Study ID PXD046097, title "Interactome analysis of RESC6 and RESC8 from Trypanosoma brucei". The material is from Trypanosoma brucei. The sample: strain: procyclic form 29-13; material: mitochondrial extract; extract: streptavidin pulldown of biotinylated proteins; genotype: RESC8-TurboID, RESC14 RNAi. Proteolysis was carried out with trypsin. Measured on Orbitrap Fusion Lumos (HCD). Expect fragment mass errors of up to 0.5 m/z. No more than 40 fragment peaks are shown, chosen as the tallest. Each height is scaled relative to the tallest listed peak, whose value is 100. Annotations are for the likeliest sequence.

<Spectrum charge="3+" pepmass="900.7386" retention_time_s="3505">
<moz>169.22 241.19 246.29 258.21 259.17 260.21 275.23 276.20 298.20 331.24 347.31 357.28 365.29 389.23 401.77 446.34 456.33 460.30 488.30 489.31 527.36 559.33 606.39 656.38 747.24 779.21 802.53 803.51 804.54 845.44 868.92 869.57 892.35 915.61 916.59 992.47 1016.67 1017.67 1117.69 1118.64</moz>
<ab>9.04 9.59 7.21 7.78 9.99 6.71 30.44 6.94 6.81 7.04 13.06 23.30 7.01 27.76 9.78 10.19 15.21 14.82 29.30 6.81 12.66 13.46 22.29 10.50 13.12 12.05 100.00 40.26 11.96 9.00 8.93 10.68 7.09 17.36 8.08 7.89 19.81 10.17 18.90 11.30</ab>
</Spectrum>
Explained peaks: y(2)-NH3+ (259.17), b(2)+ (275.23), y(3)+ (347.31), b(3)+ (389.23), y(7)++ (401.77), y(4)+ (446.34), a(4)+ (460.30), b(4)+ (488.30), b(4)+ isotope (489.31), b(5)+ (559.33), y(5)+ (606.39), y(7)+ (802.53), y(7)+ isotope (803.51), b(8)+ (845.44), y(8)+ (915.61), y(8)+ isotope (916.59), b(9)+ (992.47), y(9)+ (1016.67), y(9)+ isotope (1017.67), y(10)+ (1117.69), y(10)+ isotope (1118.64)
Ranking:
1) NC[+57.0215]NVAGDNFEEEGFTTLPVC[+57.0215]VAEK (0.99)
Formula: C114H174N30O42S2; Monoisotopic mass: 2699.1843 Da; Precursor error: +3.6 ppm; Explained intensity: 69%; Bonds covered: 13 of 23; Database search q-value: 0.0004; From protein: Uncharacterized protein (Tb10.26.0630, Q389K6); Location: 748-771; Neutral mass: 2699.194 Da; Stretches of unproven order: N1-C2, G6-N8, E10-F14, P18-V19, A22-K24